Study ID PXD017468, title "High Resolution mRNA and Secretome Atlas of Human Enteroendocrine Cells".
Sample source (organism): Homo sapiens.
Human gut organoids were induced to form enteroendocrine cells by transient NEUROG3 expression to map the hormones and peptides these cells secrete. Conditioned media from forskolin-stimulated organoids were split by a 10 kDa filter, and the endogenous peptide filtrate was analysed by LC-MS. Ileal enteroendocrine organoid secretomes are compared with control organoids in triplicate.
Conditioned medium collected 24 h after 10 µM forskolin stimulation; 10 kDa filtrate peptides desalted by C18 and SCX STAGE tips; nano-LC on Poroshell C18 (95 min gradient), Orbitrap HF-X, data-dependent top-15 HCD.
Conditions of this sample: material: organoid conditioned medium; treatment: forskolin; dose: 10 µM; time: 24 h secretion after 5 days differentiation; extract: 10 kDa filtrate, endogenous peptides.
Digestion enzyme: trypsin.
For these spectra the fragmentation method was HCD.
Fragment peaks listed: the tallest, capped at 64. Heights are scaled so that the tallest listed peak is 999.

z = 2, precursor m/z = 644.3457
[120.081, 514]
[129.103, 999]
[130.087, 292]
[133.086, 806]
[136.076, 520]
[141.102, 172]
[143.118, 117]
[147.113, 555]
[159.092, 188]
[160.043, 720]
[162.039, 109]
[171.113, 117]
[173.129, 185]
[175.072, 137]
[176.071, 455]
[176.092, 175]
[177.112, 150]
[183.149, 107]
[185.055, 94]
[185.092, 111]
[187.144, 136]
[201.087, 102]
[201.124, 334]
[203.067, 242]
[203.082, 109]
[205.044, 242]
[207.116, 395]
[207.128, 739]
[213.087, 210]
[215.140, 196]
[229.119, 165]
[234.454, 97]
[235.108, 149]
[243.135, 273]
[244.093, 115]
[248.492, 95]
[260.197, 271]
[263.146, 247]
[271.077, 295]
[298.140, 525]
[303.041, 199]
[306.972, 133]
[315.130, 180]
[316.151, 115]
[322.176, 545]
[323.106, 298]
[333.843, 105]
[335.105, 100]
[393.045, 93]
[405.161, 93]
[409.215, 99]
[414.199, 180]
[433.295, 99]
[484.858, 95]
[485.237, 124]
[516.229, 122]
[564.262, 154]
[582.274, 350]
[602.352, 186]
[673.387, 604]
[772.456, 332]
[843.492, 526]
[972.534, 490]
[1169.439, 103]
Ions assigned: 129.103 y1-H2O | 130.087 y1-NH3 | 147.113 y1 | 175.072 a2 | 185.055 b2-H2O | 203.067 b2 | 260.197 y2 | 298.140 b3-H2O | 315.130 int(ANE) | 316.151 b3 | 414.199 int(VANE) | 516.229 b5 | 602.352 y5 | 673.387 y6 | 772.456 y7 | 843.492 y8 | 972.534 y9
Top hit: DSIEAVANEVLK
How sure: near certain, 99%
Could also be: -
Modifications: none; Formula: C55H94N14O21; Theoretical neutral mass: 1286.6718 Da; Mass error: +3.9 ppm; Explained intensity: 35%; Bonds covered: 8 of 11; Taxon: Homo sapiens; Observed mass: 1286.677 Da